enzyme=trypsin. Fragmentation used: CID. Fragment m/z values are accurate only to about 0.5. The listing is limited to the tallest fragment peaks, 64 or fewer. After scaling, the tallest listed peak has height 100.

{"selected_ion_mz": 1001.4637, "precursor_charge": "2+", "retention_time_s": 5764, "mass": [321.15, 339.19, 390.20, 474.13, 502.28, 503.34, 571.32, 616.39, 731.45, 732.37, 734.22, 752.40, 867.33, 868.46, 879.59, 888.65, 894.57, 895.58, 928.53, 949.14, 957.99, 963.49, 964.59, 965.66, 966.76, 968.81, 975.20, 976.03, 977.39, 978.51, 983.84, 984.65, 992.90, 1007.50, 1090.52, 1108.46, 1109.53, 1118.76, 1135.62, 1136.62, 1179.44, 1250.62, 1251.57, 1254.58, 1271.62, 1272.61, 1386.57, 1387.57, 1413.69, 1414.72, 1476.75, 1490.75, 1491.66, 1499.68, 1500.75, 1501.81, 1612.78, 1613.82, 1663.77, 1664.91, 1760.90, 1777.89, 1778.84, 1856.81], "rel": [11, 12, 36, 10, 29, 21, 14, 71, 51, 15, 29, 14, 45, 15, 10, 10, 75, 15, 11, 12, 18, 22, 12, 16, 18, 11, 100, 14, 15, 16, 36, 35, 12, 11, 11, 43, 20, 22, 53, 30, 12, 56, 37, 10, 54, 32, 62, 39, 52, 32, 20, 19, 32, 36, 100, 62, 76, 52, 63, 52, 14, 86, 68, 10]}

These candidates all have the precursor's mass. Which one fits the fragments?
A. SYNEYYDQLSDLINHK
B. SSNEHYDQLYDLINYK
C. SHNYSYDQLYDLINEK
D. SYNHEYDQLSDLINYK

C = SHNYSYDQLYDLINEK.

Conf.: 0.99
Ions assigned:
  321.15 b3-H2O
  339.19 b3
  390.20 y3
  474.13 a4
  502.28 b4
  503.34 y4
  571.32 b5-H2O
  616.39 y5
  731.45 y6
  732.37 y6 M+1
  734.22 b6-H2O
  752.40 b6
  867.33 b7
  868.46 b7 M+1
  894.57 y7
  895.58 y7 M+1
  928.53 b15++
  949.14 y15-H2O++
  957.99 y15++
  977.39 b8-H2O
  1007.50 y8
  1090.52 b9-H2O
  1108.46 b9
  1109.53 b9 M+1
  1135.62 y9
  1136.62 y9 M+1
  1250.62 y10
  1251.57 y10 M+1
  1254.58 b10-NH3
  1271.62 b10
  1272.61 b10 M+1
  1386.57 b11
  1387.57 b11 M+1
  1413.69 y11
  1414.72 y11 M+1
  1499.68 b12
  1500.75 y12
  1501.81 y12 M+1
  1612.78 b13
  1613.82 b13 M+1
  1663.77 y13
  1664.91 y13 M+1
  1760.90 y14-NH3
  1777.89 y14
  1778.84 y14 M+1